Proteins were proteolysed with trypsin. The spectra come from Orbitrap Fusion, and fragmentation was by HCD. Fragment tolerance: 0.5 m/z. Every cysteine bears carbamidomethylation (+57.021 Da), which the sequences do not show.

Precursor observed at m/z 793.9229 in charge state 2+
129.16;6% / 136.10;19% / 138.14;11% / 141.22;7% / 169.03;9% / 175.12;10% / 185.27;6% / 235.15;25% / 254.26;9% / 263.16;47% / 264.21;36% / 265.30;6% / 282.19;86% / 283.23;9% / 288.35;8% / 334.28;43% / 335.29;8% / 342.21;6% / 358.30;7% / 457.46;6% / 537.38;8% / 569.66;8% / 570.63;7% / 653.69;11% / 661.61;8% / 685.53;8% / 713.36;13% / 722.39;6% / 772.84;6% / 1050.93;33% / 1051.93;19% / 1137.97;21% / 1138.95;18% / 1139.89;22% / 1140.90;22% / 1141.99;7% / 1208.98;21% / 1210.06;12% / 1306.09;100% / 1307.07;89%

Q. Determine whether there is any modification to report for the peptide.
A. No, nothing to report.

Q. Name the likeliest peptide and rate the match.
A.
1) SGHPASPYEIIFLR	very strong

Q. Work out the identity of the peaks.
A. [(175.12, "y1"), (288.35, "y2"), (661.61, "y5"), (1050.93, "y8"), (1137.97, "y9"), (569.66, "y9++"), (1208.98, "y10"), (1306.09, "y11"), (653.69, "y11++"), (722.39, "y12++"), (282.19, "b3"), (537.38, "b6"), (772.84, "y6-H2O"), (713.36, "y12-H2O++"), (254.26, "a3"), (136.10, "imm Y"), (1051.93, "y8 isotope"), (1138.95, "y9 isotope"), (1210.06, "y10 isotope"), (1307.07, "y11 isotope")]